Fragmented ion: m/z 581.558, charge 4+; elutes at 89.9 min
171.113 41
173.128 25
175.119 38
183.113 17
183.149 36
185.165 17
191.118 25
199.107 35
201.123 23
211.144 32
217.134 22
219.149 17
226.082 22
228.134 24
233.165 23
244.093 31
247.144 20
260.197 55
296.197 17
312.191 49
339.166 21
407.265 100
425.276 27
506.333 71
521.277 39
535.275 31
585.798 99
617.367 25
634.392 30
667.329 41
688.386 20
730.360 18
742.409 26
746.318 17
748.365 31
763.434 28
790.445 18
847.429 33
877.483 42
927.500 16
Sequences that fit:
* TPILLHDHNEYLNEQVFLK, probability 99%
Mods: none; Formula: C107H163N27O31; From protein: N-acyl-aliphatic-L-amino acid amidohydrolase (LOC127372257, A0A8C4HKW9); Residues: 429-447; Species: Dicentrarchus labrax; Precursor neutral mass: 2322.203 Da; Stretches of unproven order: T1-P2, L5-D7, L18-K19
Explained peaks: 171.11 a2 | 183.15 PI-CO internal | 199.11 b2 | 211.14 PI internal | 219.15 VF-CO internal | 226.08 NE-H2O internal | 228.13 LN internal | 244.09 NE internal | 247.14 VF internal | 260.20 y2 | 312.19 b3 | 407.27 y3 | 425.28 b4 | 506.33 y4 | 521.28 b9^2+ | 585.80 b10^2+ | 617.37 y5-NH3 | 634.39 y5 | 667.33 b11^2+ | 763.43 y6 | 790.45 b7 | 877.48 y7 | 927.50 b8

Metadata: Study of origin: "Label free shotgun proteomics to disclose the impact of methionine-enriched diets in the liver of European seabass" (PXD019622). Sample species: Dicentrarchus labrax. Sample conditions: material: liver; time: 85 days of feeding. Digestion enzyme: trypsin. Measurements were performed with Q Exactive as the instrument.